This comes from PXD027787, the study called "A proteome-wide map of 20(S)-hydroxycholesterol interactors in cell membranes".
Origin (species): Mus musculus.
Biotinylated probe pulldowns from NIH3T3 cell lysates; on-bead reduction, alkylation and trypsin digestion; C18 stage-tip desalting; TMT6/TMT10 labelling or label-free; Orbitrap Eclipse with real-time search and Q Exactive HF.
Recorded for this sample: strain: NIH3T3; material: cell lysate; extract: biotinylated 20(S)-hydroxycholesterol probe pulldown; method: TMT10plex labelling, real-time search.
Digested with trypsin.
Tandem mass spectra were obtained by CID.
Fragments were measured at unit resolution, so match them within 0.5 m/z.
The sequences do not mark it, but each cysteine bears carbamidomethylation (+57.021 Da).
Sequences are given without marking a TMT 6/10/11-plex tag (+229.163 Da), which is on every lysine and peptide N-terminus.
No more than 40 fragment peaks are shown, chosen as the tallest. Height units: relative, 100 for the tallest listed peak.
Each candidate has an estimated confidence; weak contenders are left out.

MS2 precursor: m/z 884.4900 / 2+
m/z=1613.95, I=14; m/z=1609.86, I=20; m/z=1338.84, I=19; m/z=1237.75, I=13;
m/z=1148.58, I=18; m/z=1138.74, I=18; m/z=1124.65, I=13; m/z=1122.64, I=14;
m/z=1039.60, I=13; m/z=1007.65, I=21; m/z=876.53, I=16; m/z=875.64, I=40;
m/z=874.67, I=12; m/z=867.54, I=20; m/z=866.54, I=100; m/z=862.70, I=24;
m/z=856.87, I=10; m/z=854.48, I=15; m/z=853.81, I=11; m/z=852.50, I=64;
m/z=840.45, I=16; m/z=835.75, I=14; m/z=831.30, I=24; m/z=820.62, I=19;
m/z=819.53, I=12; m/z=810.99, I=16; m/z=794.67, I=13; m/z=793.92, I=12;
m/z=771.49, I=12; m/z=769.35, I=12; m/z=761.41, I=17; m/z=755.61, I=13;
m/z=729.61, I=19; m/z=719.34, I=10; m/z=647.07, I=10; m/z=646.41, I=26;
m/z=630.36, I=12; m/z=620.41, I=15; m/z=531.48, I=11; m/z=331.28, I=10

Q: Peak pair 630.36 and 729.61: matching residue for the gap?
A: A residue mass of 99.07, that of valine (V), matches the observed gap of 99.25.

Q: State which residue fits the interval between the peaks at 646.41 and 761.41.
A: Gap: 115.00 | Match: aspartate (D) | Residue mass: 115.03

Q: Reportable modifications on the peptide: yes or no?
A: No, none to report.

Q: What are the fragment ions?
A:
y6+: 646.41
y7+: 761.41
y9+: 1039.60
y10+: 1138.74
y11+: 1237.75
y12+: 1338.84
y13++: 719.34
b1+: 331.28
b3+: 531.48
b4+: 630.36
b5+: 729.61
b7+: 1007.65
b8+: 1122.64
b6-H2O+: 874.67
precursor-H2O++: 875.64

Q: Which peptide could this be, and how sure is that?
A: {"TVTVVYDDSTGLIR": "very strong"}

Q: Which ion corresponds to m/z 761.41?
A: That peak, m/z 761.41, is y7+: the last 7 residues (DSTGLIR), charge 1+.

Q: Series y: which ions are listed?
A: y6, y7, y9, y10, y11, y12 and y13.